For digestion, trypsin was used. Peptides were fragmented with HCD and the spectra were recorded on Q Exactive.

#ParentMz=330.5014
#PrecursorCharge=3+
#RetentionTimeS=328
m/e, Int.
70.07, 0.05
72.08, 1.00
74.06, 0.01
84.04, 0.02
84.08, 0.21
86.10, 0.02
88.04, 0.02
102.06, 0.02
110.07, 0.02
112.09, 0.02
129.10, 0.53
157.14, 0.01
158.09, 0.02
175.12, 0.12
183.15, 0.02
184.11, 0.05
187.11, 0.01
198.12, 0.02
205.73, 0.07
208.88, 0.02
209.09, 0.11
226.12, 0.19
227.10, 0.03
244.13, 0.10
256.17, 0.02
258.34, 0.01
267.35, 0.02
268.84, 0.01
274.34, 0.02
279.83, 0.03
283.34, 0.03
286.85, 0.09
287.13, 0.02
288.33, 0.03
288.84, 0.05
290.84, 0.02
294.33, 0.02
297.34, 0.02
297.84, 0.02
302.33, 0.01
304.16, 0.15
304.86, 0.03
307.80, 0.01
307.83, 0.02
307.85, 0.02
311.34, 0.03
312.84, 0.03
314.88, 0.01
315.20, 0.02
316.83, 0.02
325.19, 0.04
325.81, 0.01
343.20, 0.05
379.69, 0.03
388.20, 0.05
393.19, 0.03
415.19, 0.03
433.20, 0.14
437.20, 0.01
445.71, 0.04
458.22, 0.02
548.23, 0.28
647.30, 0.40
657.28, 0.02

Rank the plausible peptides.
#1 VDKVDEER (near certain, 99%)

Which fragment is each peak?
72.08 is immonium V; 84.04 is immonium E-H2O; 84.08 is immonium K-NH3; 88.04 is immonium D; 102.06 is immonium E; 112.09 is immonium R-NH3; 158.09 is y1-NH3; 175.12 is y1; 187.11 is a2; 244.13 is int. DK; 287.13 is y2-NH3; 304.16 is y2; 315.20 is a3; 325.19 is b3-H2O; 343.20 is b3; 379.69 is y6-NH3^2; 388.20 is y6^2; 415.19 is y3-H2O; 433.20 is y3; 437.20 is y7-NH3^2; 445.71 is y7^2; 458.22 is int. DKVD; 548.23 is y4; 647.30 is y5